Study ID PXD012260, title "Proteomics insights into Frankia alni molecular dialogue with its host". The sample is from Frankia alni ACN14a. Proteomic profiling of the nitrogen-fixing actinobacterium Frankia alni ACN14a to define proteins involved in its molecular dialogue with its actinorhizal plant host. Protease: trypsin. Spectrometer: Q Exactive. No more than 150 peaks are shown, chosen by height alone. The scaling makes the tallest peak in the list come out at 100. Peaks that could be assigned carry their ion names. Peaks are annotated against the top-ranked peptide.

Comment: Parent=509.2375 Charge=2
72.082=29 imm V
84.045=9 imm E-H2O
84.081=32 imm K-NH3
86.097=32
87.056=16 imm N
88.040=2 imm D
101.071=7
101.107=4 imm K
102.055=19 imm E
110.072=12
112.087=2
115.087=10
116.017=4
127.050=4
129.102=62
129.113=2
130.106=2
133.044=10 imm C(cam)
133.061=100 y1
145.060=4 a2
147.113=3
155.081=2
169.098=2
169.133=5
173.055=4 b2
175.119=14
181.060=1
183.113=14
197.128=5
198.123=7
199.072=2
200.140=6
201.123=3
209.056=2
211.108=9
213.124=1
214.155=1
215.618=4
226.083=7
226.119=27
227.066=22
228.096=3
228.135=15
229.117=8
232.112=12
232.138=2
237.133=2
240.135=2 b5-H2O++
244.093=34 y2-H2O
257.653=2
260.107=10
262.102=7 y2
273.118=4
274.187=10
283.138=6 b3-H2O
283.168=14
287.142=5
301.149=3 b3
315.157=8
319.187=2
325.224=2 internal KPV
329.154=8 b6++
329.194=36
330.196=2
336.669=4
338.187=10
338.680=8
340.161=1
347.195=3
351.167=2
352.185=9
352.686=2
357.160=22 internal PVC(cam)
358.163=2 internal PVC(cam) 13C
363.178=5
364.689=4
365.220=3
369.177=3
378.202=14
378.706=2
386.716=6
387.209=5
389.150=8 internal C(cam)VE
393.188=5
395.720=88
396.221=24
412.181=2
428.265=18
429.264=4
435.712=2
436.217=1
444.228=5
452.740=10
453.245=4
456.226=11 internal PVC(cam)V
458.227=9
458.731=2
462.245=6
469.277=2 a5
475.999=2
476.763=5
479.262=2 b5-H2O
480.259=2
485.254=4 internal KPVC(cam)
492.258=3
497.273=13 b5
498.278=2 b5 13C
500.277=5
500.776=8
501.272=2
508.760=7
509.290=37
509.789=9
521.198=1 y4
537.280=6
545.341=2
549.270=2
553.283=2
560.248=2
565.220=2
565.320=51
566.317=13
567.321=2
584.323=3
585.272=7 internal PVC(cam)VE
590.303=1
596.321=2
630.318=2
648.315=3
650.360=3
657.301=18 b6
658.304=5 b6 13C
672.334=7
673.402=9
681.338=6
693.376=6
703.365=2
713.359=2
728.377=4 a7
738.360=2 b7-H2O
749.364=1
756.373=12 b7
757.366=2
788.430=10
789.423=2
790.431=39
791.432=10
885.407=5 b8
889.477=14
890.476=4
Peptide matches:
* GDKPVC(cam)VEN [very high]
Monoisotopic mass: 1016.4597 Da
Precursor mass error: +0.7 ppm
Cleavages seen: 6 of 8
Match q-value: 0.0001
From protein: Branched-chain amino acid transport system substrate-binding protein (FRAAL3391, Q0RKC3)
Species: Frankia alni
Residues whose order the peaks leave open: G1-D2, P4-V5